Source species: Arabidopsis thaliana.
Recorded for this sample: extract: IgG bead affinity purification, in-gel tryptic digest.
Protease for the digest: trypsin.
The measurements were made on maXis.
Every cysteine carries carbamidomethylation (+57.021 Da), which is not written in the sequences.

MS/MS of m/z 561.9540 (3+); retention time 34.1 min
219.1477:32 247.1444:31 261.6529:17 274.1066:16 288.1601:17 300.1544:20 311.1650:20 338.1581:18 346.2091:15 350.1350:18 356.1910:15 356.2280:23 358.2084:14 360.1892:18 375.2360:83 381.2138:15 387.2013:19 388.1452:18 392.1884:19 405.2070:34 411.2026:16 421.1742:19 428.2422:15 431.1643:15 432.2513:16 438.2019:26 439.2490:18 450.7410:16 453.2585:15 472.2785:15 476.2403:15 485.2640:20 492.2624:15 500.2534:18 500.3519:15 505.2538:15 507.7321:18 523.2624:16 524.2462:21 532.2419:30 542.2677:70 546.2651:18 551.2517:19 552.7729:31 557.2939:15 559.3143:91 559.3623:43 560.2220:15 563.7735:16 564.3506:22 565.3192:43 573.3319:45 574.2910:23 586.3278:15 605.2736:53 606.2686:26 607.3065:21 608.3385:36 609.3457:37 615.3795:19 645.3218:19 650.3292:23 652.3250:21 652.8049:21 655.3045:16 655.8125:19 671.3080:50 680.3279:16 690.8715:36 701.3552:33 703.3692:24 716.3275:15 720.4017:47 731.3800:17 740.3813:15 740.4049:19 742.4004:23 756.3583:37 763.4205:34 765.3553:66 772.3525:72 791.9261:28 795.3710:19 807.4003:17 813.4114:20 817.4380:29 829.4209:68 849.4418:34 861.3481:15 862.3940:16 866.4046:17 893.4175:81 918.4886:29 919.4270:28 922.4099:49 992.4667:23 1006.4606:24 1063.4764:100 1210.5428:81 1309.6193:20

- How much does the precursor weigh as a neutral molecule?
  Taking the proton mass 1.00728 off the m/z and then multiplying by 3 gives 1682.840 Da.

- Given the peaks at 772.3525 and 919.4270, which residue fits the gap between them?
  Subtraction gives 147.0745, which matches the residue mass of phenylalanine (F) (147.0684).

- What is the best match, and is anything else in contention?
  1. KVFVFGSFTEHETR	secure

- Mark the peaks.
  405.2070: y3 +ETR | 542.2677: y4 +H | 671.3080: y5 +E | 772.3525: y6 +T | 919.4270: y7 +F | 1006.4606: y8 +S | 1063.4764: y9 +G | 532.2419: y9 2+ | 1210.5428: y10 +F | 1309.6193: y11 +V | 655.3045: y11 2+ | 375.2360: b3 +KVF | 387.2013: y3-H2O | 358.2084: b3-NH3 | 346.2091: int VFV
Another precursor seems to contribute: NLQDAM(ox)SVAR (2+), giving 356.1910: b3 | 432.2513: y4 | 650.3292: y6 | 765.3553: y7